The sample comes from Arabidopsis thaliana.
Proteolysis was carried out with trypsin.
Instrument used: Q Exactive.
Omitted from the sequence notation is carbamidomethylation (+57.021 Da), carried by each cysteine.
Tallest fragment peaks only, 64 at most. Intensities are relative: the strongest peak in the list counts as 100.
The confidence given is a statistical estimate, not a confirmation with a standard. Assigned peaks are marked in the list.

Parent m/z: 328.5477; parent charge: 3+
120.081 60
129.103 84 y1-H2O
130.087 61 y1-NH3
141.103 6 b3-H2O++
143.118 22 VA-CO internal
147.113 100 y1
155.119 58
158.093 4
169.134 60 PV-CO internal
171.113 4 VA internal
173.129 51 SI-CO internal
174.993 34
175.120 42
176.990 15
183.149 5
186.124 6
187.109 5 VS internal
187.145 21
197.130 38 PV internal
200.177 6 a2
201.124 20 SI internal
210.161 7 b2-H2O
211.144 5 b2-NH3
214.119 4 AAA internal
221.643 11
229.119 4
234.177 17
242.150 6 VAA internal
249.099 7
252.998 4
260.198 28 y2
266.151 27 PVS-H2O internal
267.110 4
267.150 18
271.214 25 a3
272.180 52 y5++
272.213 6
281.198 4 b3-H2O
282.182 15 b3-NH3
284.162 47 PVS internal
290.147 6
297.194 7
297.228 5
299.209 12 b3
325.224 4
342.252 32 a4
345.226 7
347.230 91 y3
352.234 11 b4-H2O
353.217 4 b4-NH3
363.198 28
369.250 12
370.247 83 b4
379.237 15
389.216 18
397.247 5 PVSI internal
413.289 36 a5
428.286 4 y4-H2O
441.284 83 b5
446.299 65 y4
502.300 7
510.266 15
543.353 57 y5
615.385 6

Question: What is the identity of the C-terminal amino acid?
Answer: K (lysine).

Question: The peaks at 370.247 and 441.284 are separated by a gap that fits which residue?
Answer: Observed difference: 71.037. Matching residue: alanine (A). Residue mass: 71.037.

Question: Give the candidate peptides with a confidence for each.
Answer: KVAAAPVSIK (0.99)